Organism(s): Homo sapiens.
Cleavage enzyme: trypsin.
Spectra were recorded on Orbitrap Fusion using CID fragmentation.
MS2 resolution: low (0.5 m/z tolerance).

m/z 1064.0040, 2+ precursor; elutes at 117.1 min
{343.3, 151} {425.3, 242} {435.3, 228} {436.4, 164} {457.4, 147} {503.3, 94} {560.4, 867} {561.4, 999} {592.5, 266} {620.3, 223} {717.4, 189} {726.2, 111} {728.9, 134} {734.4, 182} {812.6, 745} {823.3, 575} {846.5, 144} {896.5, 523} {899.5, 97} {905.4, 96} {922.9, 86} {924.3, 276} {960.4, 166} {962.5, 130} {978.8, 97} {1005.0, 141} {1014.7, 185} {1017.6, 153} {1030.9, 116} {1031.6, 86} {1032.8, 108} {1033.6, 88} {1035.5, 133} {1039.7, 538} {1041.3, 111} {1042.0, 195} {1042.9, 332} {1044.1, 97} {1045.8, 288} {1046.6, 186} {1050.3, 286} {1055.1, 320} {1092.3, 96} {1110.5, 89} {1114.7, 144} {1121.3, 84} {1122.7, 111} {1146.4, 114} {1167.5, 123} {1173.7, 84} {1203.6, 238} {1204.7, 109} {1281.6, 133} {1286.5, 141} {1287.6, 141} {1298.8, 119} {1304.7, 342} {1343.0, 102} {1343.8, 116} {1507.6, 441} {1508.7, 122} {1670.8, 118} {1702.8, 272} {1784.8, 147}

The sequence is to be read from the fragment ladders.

The precursor at m/z 1064.0040, charge 2+, has a neutral mass of 2125.993 Da.

y ions read from the C-terminal end; the starting point is water plus a proton (19.018):
y? 425.3: +406.3 = a stretch of undetermined residues
y? 726.2: +300.9 = possibly D + W
y? 823.3: +97.1 = P
y? 924.3: +101.0 = T
y? 1110.5: +186.2 = W
y? 1167.5: +57.0 = G
y? 1281.6: +114.1 = N
y? 1507.6: +226.0 = possibly E + P, or L/I + L/I
y? 1670.8: +163.2 = Y
y? 1784.8: +114.0 = N
Taking the last y ion from MH+ leaves 342.2 = L/I with the terminal +229.16

b series (read from the N-terminus; start 1.007, a proton):
b1 343.3: +342.3 = L/I with the terminal +229.16
b2 457.4: +114.1 = N
b3 620.3: +162.9 = Y
b4 717.4: +97.1 = P
b5 846.5: +129.1 = E
b6 960.4: +113.9 = N
b7 1017.6: +57.2 = G
b8 1203.6: +186.0 = W
b9 1304.7: +101.1 = T
b? 1702.8: +398.1 = a stretch of undetermined residues
From: last b ion; to: whole peptide (MH+ - H2O); difference: 406.2 = a stretch of undetermined residues

Result: (tmt)-LNYPENGWTP(300.9 Da)(406.3 Da), incomplete where a mass is shown. Any L could be I.

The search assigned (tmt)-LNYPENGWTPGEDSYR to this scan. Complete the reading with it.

- GED: calculated 301.091, observed 300.9
- SYR: calculated 406.196, observed 406.3
Total: 2125.991 Da calculated, 2125.993 Da from the precursor.

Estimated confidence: 0.99
Fragment assignments: [(343.3, "b1"), (425.3, "y3"), (457.4, "b2"), (592.5, "a3"), (620.3, "b3"), (717.4, "b4"), (726.2, "y6"), (823.3, "y7"), (846.5, "b5"), (924.3, "y8"), (960.4, "b6"), (1017.6, "b7"), (1055.1, "p-H2O 2+"), (1110.5, "y9"), (1167.5, "y10"), (1203.6, "b8"), (1204.7, "b8 iso1"), (1281.6, "y11"), (1304.7, "b9"), (1507.6, "y13"), (1508.7, "y13 iso1"), (1670.8, "y14"), (1702.8, "b13"), (1784.8, "y15")]